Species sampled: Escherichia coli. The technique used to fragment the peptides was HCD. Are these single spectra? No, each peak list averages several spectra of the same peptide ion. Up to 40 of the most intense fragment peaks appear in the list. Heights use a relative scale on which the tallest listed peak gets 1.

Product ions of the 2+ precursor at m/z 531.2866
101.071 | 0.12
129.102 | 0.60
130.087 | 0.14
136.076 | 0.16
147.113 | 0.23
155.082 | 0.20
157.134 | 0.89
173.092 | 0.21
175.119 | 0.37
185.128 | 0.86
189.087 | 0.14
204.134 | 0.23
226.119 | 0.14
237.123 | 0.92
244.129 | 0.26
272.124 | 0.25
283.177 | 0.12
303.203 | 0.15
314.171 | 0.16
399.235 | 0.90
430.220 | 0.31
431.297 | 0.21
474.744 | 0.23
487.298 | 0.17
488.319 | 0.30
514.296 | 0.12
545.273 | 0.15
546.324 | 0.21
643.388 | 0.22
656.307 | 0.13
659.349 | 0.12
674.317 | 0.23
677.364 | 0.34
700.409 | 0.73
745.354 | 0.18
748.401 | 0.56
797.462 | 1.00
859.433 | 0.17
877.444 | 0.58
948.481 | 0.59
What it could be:
  IAEAMDKVGK (99%)
Modified residues: none
Source protein: Chaperonin GroEL (groEL, P0A6F5)
Organism: Escherichia coli
Peak annotations:
mz,ion
157.134,a_2
185.128,b_2
129.102,y_1-H2O
948.481,y_9
877.444,y_8
748.401,y_7
677.364,y_6
430.220,y_8-H2O(2+)
244.129,internal DK
272.124,internal AEA
147.113,y_1
204.134,y_2
474.744,y_9(2+)
431.297,y_4
546.324,y_5
859.433,y_8-H2O
314.171,b_3
303.203,y_3
130.087,y_1-NH3
659.349,y_6-H2O